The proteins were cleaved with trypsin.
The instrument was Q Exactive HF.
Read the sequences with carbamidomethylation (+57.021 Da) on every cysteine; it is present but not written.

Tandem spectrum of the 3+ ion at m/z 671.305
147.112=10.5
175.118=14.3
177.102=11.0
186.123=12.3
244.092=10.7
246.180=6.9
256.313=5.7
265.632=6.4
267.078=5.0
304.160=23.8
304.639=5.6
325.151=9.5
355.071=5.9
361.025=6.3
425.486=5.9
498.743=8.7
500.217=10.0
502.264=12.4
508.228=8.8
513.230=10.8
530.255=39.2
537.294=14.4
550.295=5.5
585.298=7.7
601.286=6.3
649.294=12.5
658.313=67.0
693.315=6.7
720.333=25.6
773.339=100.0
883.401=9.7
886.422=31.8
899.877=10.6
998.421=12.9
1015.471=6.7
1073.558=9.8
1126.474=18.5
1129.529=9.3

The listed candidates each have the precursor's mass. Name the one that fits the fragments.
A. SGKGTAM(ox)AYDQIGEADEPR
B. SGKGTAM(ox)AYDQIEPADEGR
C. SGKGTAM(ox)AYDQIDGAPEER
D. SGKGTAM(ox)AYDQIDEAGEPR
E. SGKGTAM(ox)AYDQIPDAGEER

Option C. In terms of matched b and y ions, the counts are 11 for A, 11 for B, 15 for C, 12 for D and 12 for E.

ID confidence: confident
Identified fragments:
773.339	y7
658.313	y6
530.255	y4
886.422	y8
720.333	b8
304.160	y2
1126.474	b11
175.118	y1
998.421	b10
649.294	b7
502.264	b6
186.123	int GK
513.230	y4-NH3
244.092	int DQ
883.401	b9
325.151	b7^2+
498.743	y9-H2O^2+
585.298	b7-CH4SO
265.632	y4^2+
601.286	y5